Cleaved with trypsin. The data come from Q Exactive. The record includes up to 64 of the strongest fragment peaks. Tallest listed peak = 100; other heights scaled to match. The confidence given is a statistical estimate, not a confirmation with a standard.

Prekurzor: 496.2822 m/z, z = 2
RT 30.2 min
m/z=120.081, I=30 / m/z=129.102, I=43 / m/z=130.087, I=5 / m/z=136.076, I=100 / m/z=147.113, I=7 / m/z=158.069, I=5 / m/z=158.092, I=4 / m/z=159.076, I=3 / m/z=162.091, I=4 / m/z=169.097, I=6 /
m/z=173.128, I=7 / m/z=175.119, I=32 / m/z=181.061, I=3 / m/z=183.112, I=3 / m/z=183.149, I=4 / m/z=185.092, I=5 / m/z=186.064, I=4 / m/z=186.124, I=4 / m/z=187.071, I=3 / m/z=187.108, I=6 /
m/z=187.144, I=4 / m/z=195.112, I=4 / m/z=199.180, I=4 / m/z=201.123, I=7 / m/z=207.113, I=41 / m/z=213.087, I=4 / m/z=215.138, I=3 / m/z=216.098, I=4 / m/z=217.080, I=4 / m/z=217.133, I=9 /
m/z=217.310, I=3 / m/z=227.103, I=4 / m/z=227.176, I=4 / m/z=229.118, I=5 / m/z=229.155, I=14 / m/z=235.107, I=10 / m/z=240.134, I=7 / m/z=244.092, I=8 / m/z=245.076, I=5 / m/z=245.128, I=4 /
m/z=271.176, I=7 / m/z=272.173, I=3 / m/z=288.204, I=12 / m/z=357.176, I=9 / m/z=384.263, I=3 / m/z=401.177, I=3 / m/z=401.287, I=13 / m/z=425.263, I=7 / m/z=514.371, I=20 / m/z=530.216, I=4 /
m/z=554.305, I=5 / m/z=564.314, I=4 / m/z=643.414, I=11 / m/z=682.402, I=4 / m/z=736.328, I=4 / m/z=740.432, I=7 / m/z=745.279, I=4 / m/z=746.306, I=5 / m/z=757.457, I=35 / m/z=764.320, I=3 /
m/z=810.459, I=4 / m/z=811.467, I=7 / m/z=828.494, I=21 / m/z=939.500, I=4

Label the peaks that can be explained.
immonium Y = 136.08, y1-NH3 = 158.09, y1 = 175.12, int(LL-CO) = 199.18, a2 = 207.11, int(NE-CO) = 216.10, int(LL) = 227.18, b2 = 235.11, int(NE) = 244.09, y2-NH3 = 271.18, y2 = 288.20, int(NEL) = 357.18, y3-NH3 = 384.26, y3 = 401.29, y4 = 514.37, y5 = 643.41, y6-NH3 = 740.43, y6 = 757.46, y7-NH3 = 811.47, y7 = 828.49

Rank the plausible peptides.
YANELLLR
Estimated confidence: very high, 99%